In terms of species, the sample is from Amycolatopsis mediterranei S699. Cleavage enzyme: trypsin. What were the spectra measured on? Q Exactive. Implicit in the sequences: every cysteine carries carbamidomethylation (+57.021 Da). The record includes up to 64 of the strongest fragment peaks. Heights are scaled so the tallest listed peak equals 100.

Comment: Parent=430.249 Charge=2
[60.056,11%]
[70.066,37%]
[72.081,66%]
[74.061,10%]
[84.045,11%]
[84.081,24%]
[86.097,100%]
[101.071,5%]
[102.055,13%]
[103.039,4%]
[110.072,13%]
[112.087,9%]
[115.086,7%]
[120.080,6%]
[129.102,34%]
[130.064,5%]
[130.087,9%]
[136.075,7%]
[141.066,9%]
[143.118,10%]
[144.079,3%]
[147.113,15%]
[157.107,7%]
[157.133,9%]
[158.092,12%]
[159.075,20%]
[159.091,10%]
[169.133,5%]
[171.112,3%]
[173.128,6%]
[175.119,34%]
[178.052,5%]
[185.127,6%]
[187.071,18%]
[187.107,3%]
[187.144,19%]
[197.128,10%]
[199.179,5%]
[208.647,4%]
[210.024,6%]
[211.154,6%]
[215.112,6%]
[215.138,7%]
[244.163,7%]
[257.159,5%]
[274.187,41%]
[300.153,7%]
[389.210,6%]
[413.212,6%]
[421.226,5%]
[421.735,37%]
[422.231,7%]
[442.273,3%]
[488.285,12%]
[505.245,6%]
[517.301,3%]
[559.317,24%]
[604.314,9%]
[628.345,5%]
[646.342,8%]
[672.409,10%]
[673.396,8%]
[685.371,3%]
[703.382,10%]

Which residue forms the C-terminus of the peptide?
R = arginine.

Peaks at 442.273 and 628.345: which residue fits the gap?
Peak-to-peak difference 186.072; matches tryptophan (W), residue mass 186.079.

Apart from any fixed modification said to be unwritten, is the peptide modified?
None to report.

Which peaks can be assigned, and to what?
y(1) +R 175.12
y(4) +SWG 505.25
y(5) +V 604.31
y(6) +V 703.38
b(4) 442.27
b(5) +W 628.35
b(6) +G 685.37
y(1)-H2O 157.11
y(1)-NH3 158.09
y(2)-NH3 215.11
parent-NH3++ 421.74
immonium V 72.08
immonium R-NH3 112.09
immonium W 159.09

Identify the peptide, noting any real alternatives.
  RVVSWGR (99%)